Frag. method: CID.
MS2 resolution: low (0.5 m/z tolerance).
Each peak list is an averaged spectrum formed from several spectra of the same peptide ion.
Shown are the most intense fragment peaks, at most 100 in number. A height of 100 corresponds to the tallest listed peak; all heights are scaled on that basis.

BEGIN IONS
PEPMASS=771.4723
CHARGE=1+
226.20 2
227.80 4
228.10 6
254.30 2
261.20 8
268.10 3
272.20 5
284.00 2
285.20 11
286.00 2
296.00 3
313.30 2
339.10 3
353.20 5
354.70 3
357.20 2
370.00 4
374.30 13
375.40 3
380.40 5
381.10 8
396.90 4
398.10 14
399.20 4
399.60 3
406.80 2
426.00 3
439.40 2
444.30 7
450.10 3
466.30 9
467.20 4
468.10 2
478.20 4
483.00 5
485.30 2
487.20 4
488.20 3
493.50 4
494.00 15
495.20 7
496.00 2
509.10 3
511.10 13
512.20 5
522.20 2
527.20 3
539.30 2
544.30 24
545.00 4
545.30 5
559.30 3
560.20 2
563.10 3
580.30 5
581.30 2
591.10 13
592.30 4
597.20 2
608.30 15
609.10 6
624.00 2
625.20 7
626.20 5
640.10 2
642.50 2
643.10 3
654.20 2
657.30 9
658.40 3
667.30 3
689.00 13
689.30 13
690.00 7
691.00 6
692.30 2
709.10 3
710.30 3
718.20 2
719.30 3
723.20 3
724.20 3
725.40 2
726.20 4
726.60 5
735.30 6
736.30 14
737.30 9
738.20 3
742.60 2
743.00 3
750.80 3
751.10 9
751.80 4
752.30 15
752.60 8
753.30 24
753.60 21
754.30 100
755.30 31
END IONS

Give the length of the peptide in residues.
Peptide length = 7 residues.

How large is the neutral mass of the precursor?
That works out to 770.465 Da: (m/z − 1.00728) × 1.

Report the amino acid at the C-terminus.
K, lysine.

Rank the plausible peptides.
NIGLLNK
Estimated confidence: 99%

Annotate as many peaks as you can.
y3 374.30 | y5 544.30 | y6 657.30 | b3 285.20 | b4 398.10 | b5 511.10 | p-H2O 753.30 | p-NH3 754.30 | y3 13C 375.40 | b4 13C 399.20 | b5 13C 512.20 | y6 13C 658.40

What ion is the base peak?
That peak, m/z 754.30, is p-NH3: the whole peptide after loss of ammonia.